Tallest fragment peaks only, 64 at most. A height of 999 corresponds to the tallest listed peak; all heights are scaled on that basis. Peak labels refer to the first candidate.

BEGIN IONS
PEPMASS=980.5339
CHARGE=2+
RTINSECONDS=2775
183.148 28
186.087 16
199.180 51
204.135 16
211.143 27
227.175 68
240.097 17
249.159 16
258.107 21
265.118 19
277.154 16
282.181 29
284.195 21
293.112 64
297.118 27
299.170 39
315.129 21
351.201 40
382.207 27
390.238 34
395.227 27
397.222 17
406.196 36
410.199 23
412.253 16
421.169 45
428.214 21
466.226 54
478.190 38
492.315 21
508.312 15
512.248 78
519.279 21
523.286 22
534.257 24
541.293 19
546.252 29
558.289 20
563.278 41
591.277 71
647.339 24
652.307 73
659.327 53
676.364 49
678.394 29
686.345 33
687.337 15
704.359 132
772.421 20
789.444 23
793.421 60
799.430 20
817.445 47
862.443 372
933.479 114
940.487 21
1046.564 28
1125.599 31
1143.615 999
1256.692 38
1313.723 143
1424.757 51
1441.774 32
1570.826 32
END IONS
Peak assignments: [(204.135, "y2+ +GK"), (351.201, "y3+ +F"), (466.226, "y4+ +D"), (652.307, "y5+ +W"), (862.443, "y7+ +PL"), (933.479, "y8+ +A"), (1046.564, "y9+ +L"), (1143.615, "y10+ +P"), (1256.692, "y11+ +I"), (1313.723, "y12+ +G"), (1441.774, "y13+ +Q"), (1570.826, "y14+ +E"), (227.175, "b2+ +IL"), (390.238, "b3+ +Y"), (519.279, "b4+ +E"), (647.339, "b5+ +Q"), (704.359, "b6+ +G"), (817.445, "b7+ +I"), (1125.599, "y10-H2O+"), (1424.757, "y13-NH3+"), (686.345, "b6-H2O+"), (687.337, "b6-NH3+"), (799.430, "b7-H2O+"), (199.180, "a2+"), (676.364, "a6+"), (789.444, "a7+"), (183.148, "internal-IP-CO"), (186.087, "internal-QG"), (211.143, "internal-IP"), (240.097, "internal-EQ-H2O"), (249.159, "internal-LY-CO"), (258.107, "internal-EQ"), (265.118, "internal-YE-CO"), (277.154, "internal-LY"), (282.181, "internal-PLA"), (293.112, "internal-YE"), (297.118, "internal-EQG-H2O"), (299.170, "internal-QGI"), (315.129, "internal-EQG"), (397.222, "internal-PLW"), (406.196, "internal-LYE"), (421.169, "internal-YEQ"), (428.214, "internal-EQGI"), (478.190, "internal-YEQG"), (492.315, "internal-PLAPL"), (512.248, "internal-PLWD"), (534.257, "internal-LYEQ"), (678.394, "internal-PLAPLW")]
Ranking:
  ILYEQGIPLAPLWDFGK [near certain, 99%]
Molecular formula: C96H142N20O24
Theoretical neutral mass: 1959.0506 Da
Mass error: +1.4 ppm
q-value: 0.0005
Neutral mass: 1959.053 Da
Specificity: one end was not made by the enzyme
Order not shown by the fragments: P11-L12, G16-K17

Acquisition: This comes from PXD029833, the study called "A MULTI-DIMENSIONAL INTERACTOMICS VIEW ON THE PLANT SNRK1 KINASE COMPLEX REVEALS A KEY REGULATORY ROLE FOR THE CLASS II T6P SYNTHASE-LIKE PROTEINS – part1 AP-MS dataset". The sample analysed here came from Arabidopsis thaliana. The digestion used trypsin.